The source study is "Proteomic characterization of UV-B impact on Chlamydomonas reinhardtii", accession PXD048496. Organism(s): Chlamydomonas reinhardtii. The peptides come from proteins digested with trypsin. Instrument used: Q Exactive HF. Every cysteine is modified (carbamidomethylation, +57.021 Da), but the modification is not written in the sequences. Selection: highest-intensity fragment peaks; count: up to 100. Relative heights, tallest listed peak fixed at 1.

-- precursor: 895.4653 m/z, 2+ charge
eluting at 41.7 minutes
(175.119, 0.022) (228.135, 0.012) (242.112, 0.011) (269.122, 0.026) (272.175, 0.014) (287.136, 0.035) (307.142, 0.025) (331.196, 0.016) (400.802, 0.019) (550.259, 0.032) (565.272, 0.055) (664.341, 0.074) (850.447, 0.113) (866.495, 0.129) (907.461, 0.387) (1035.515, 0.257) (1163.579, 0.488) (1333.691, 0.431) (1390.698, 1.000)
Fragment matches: y1 175.119, internal-NL 228.135, b3-H2O 269.122, b3 287.136, y4 565.272, y5 664.341, y7 850.447, y8 907.461, y9 1035.515, y10 1163.579, y12 1333.691, y13 1390.698
Assignment: ATNLGGLQQGSVVNFER
Confidence: almost certain, 99%
Formula: C76H124N24O26
Precursor mass error: +2.3 ppm
Explained intensity: 92%
Cleavages seen: 10 of 16
Protein: Lumazine-binding domain-containing protein (CHLRE_06g296600v5, A8IPC9)
Protein positions: 70-86
Species: Chlamydomonas reinhardtii
Precursor neutral mass: 1788.916 Da